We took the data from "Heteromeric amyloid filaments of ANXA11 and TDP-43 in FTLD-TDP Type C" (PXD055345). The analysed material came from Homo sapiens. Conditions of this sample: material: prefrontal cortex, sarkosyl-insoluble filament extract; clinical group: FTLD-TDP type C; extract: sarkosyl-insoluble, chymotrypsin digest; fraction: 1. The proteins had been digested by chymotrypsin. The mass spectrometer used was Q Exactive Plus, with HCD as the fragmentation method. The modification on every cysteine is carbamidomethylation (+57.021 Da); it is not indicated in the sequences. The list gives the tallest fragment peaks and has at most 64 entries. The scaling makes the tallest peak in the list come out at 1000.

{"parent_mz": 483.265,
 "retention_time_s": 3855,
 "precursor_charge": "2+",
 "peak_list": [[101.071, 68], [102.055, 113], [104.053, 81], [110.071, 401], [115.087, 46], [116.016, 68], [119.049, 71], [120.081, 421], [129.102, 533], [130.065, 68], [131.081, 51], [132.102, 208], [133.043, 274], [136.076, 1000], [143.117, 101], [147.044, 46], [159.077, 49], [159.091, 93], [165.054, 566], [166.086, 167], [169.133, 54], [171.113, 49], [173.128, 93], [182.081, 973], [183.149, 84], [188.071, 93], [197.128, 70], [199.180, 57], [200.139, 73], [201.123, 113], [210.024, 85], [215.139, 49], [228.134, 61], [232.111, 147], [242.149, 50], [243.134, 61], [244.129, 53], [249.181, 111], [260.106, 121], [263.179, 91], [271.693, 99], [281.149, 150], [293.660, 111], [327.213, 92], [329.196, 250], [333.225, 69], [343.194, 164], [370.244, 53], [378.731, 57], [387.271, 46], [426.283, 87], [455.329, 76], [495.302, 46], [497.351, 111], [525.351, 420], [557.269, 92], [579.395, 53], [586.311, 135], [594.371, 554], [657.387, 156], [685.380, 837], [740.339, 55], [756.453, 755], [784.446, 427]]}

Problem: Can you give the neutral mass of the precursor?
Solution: Mass (neutral) 964.515 Da, computed as (m/z − 1.00728) × 2.

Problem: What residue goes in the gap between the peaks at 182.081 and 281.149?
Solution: Spacing 99.068 -> valine (V), residue mass 99.068.

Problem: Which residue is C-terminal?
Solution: Y, tyrosine.

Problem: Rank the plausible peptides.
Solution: GLRVVCVY, 99%

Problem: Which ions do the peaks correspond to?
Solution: 136.076 Y immonium, 182.081 y1, 685.380 b6, 756.453 a7, 784.446 b7, 525.351 b5, 133.043 C(cam) immonium, 343.194 b6++, 657.387 a6, 281.149 y2, 143.117 a2, 327.213 b3, 263.179 b5++, 426.283 b4, 171.113 b2

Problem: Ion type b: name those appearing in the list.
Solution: b2, b3, b4, b5, b6 and b7.

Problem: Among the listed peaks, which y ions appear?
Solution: y1 and y2.

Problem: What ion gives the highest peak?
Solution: mz=136.076; ion=Y immonium; description=the immonium ion of tyrosine